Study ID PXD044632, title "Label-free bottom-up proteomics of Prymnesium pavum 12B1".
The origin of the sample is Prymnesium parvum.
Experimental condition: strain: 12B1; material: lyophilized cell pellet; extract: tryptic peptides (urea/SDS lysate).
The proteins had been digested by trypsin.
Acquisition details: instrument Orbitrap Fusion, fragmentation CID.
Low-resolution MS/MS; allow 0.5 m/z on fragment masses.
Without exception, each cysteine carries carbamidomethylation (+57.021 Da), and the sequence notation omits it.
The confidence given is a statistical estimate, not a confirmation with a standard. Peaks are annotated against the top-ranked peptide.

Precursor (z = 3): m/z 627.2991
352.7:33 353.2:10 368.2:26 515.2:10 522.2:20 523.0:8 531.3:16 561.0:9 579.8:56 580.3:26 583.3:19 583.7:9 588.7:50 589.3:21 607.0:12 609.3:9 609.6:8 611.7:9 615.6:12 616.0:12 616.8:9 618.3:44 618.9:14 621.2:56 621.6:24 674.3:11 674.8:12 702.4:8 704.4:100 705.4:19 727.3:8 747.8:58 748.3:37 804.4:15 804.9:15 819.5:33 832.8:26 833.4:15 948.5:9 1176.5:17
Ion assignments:
| m/z | ion |
|---|---|
| 704.4 | y6 |
| 352.7 | y6^2+ |
| 819.5 | y7 +D |
| 948.5 | y8 +E |
| 674.3 | y11^2+ +DRQ |
| 747.8 | y12^2+ +F |
| 804.9 | y13^2+ +L |
| 832.8 | y14^2+ +G |
| 531.3 | b10^2+ |
| 1176.5 | b11 +D |
| 588.7 | b11^2+ |
| 368.2 | b5-H2O |
| 515.2 | b6-H2O |
| 579.8 | b11-H2O^2+ |
| 621.2 | prec-H2O^3+ |
| 705.4 | y6 iso1 |
Assignment: GGTGLFDRQEDPFANQK [near certain]
Molecular formula: C81H122N24O28; Error: -5.6 ppm; Bonds covered: 7 of 16; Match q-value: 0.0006; Species: Prymnesium parvum; Order not fixed by the main ion series: G1-T3, D7-Q9, P12-K17